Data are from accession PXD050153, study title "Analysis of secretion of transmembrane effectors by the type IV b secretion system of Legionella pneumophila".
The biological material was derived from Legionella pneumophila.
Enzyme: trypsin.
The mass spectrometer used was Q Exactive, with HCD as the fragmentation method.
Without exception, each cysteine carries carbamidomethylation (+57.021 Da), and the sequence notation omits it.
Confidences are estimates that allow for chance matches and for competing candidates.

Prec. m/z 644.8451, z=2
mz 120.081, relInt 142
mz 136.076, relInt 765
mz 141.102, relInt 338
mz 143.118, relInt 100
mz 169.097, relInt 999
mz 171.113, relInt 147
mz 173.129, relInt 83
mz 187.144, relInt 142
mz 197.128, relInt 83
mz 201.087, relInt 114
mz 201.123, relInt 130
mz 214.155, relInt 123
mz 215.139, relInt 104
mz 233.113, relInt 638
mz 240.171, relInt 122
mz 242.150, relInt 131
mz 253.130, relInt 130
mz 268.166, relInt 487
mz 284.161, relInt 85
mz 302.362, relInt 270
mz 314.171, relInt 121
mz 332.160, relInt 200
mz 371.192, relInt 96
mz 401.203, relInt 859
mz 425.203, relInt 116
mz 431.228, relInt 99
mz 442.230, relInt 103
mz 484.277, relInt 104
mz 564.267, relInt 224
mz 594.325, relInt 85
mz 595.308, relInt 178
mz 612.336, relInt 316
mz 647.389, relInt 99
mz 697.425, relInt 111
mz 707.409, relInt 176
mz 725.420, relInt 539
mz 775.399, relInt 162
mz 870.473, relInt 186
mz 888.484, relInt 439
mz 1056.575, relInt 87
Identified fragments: 136.076 = immonium Y | 141.102 = int PA-CO | 143.118 = int LG-CO | 169.097 = int PA | 171.113 = int LG | 201.087 = int AE | 214.155 = a2 | 233.113 = y2 | 242.150 = b2 | 268.166 = int PAV | 314.171 = int IAE | 332.160 = int YPA | 371.192 = int AELG | 401.203 = y4 | 425.203 = b4-NH3 | 431.228 = int GIYP | 442.230 = b4 | 564.267 = y5 | 594.325 = b6-H2O | 595.308 = b6-NH3 | 612.336 = b6 | 697.425 = a7 | 707.409 = b7-H2O | 725.420 = b7 | 870.473 = b8-H2O | 888.484 = b8 | 1056.575 = b10
Proposed sequence: QIAELGIYPAVD 0.99
Theoretical neutral mass: 1287.6711 Da | Bonds covered: 6 of 11 | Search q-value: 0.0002 | Species: Legionella pneumophila | Precursor neutral mass: 1287.676 Da | Cleavage: one end was not made by the enzyme